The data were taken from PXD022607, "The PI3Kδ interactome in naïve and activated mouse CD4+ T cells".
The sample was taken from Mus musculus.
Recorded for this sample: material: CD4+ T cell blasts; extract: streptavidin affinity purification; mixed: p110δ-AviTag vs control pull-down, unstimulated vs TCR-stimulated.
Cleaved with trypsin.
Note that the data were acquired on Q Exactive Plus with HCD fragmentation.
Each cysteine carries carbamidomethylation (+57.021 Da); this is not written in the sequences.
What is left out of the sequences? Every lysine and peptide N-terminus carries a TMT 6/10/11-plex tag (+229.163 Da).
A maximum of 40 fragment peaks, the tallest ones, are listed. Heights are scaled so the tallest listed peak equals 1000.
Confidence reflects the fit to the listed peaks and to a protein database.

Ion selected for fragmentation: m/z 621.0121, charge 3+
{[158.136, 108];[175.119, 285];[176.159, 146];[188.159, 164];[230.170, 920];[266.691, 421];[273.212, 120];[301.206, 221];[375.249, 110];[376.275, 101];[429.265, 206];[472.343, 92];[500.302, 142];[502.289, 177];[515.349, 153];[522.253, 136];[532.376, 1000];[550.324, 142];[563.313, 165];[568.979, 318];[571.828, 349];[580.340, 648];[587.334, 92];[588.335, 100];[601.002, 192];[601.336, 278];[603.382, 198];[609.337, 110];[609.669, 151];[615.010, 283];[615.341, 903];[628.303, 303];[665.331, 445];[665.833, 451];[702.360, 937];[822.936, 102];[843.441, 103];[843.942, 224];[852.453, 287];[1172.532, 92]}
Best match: AQASDNREIDKR
Est. probability: 99%
Not ruled out: n/a
Elemental formula: C71[13C]8H135N23[15N]2O26
Calculated mass: 1860.0219 Da
Precursor error: -4.0 ppm
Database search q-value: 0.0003
Source protein: Phosphatidylinositol 3-kinase regulatory subunit beta (Pik3r2, O08908)
Location: 542-553
Observed mass: 1860.014 Da
Order not shown by the fragments: N6-D10
Fragment ions: 175.119 [y1], 230.170 [intact tag], 266.691 [y2++], 273.212 [a1], 301.206 [b1], 429.265 [b2], 500.302 [b3], 515.349 [y2-NH3], 532.376 [y2], 571.828 [y7-NH3++], 580.340 [y7++], 587.334 [b4], 615.010 [p-H2O+++], 615.341 [p-NH3+++], 665.331 [b10++], 665.833 [b10++ isotope], 702.360 [b5]